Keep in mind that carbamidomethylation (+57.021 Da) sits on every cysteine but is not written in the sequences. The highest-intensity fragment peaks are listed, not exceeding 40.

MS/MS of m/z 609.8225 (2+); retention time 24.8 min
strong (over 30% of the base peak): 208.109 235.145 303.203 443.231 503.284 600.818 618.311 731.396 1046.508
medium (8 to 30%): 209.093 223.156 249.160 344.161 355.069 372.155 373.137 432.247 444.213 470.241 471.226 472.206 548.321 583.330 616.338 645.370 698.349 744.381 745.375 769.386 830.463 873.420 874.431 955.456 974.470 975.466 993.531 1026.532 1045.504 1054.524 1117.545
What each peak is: 303.203 -> y(3), 432.247 -> y(4), 503.284 -> y(5), 618.311 -> y(6), 731.396 -> y(7), 830.463 -> y(8), 993.531 -> y(9), 208.109 -> b(2)-H2O, 209.093 -> b(2)-NH3, 372.155 -> b(3)-NH3, 470.241 -> b(4)-H2O, 471.226 -> b(4)-NH3, 583.330 -> b(5)-H2O, 698.349 -> b(6)-H2O, 769.386 -> b(7)-H2O, 955.456 -> b(9)-H2O, 1054.524 -> b(10)-H2O, 600.818 -> precursor-H2O++, 373.137 -> int(N[Deamidated]AEG)
Shortlist: {"QPYVIN[Deamidated]AEGVK": "99%"}
Molecular formula: C55H87N13O18
Theoretical neutral mass: 1217.6292 Da
Precursor mass error: +1.0 ppm
Intensity explained: 60%
Cleavages seen: 7 of 10
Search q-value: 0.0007
Neutral mass: 1217.630 Da
Order not shown by the fragments: Q1-P2, G9-K11

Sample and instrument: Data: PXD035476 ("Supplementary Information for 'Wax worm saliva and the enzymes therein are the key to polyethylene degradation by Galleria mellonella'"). Origin (species): Galleria mellonella. Experimental condition: material: saliva; time: larva; medium: beeswax. Digestion of the proteins employed trypsin. The data come from Q Exactive HF.